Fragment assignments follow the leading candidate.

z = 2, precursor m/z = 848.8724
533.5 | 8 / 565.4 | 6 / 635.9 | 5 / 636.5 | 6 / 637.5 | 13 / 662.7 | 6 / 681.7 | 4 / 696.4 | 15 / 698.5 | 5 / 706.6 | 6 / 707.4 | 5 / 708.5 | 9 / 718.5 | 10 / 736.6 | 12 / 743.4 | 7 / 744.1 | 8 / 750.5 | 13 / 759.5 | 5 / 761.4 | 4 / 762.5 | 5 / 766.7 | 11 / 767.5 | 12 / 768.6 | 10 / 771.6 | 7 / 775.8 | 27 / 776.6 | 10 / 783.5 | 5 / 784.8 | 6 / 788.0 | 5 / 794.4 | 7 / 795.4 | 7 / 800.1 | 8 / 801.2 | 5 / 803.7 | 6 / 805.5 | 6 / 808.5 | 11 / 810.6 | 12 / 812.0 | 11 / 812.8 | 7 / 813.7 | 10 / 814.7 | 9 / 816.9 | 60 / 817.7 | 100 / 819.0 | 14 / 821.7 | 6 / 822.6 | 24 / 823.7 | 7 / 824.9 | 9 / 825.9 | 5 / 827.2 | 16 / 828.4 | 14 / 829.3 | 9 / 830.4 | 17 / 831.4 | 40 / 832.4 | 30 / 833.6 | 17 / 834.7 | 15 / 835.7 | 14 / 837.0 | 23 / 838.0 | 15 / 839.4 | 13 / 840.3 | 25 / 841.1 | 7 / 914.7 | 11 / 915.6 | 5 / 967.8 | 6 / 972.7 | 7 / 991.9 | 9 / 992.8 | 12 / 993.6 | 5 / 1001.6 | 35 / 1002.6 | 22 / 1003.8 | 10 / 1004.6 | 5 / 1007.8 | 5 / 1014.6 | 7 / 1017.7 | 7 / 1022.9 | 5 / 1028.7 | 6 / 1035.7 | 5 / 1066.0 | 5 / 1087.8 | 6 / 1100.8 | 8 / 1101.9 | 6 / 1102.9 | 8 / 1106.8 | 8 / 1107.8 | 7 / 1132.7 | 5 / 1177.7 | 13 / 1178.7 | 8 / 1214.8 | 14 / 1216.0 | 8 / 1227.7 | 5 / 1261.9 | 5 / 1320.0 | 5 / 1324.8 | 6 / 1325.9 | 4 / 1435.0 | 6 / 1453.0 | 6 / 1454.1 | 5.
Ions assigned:
- y7, 761.4
- y11, 1177.7
- y7-H2O, 743.4
- y11+i, 1178.7
Interpretation: FPGAM(ox)ADETVEEDAAK 99%
PTMs: oxidation on M5 | Calculated mass: 1695.7298 Da | Share of listed intensity explained: 3% | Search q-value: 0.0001 | Measured neutral mass: 1695.730 Da

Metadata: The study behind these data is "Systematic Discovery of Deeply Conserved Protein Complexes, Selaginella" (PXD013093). The sample originates from Selaginella moellendorffii. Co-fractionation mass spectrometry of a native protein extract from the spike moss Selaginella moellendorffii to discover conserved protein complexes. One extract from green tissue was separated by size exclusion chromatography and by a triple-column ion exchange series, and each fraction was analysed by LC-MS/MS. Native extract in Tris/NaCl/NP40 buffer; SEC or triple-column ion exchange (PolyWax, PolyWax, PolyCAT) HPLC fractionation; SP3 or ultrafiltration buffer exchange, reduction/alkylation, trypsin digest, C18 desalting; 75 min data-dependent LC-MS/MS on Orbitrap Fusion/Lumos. Proteolytic enzyme: trypsin. Tandem mass spectra were obtained on Orbitrap Fusion Lumos. Expect fragment mass errors of up to 0.5 m/z.